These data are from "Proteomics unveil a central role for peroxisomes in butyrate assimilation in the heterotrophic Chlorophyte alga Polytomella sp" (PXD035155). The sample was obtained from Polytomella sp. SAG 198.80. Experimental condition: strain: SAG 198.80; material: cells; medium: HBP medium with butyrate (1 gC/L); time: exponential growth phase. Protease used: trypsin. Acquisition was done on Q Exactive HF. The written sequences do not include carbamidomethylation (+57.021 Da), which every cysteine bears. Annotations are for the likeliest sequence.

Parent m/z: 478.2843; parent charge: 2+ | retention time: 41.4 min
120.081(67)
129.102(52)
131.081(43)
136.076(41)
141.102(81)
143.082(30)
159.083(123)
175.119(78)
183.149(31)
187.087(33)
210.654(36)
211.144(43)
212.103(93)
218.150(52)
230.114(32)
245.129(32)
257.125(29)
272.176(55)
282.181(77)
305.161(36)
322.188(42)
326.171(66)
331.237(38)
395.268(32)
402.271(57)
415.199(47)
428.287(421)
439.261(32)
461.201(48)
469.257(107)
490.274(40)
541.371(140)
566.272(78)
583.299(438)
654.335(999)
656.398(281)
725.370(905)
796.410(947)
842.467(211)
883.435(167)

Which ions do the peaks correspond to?
218.150: y2 +AK | 331.237: y3 +L | 428.287: y4 +P | 541.371: y5 +L | 656.398: y6 +D | 415.199: b3 +LWD | 129.102: y1-H2O | 272.176: a2 | 282.181: int. PLA | 326.171: int. DLP | 395.268: int. LPLA

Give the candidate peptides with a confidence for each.
LWDLPLAK
Probability: 99%
Lower-ranked matches: none

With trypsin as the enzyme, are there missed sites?
No, none.